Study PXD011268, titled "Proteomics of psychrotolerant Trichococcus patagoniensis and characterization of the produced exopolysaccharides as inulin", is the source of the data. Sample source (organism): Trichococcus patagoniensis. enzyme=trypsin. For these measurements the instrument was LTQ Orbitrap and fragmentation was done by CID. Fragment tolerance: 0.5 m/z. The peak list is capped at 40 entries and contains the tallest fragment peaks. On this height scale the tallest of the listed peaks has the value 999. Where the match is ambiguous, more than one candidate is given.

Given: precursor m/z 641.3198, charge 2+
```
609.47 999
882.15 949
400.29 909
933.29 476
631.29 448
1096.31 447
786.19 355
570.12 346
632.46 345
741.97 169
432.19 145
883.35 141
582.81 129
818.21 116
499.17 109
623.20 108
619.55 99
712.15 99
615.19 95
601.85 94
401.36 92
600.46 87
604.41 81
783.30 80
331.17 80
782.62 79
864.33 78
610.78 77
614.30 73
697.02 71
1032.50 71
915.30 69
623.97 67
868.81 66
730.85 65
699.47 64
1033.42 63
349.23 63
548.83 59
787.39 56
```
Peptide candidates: {"GKYM(ox)SEAVPAGR": "99%"}
Chemical formula: C54H88N16O18S; Cleavages seen: 7 of 11; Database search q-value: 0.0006; Protein: Malonyl CoA-acyl carrier protein transacylase (C8U37_10976, A0A2T5IKG3); Protein's organism: Trichococcus patagoniensis
Matched peaks:
mz,ion
882.15,b8
400.29,y4
933.29,y9
1096.31,y10
786.19,y8
570.12,y6
582.81,b5
499.17,y5
712.15,b6
401.36,y4 M+1
783.30,b7
331.17,b3-H2O
864.33,b8-H2O
1032.50,b10-H2O
915.30,y9-H2O
349.23,b3
548.83,y10++
787.39,y8 M+1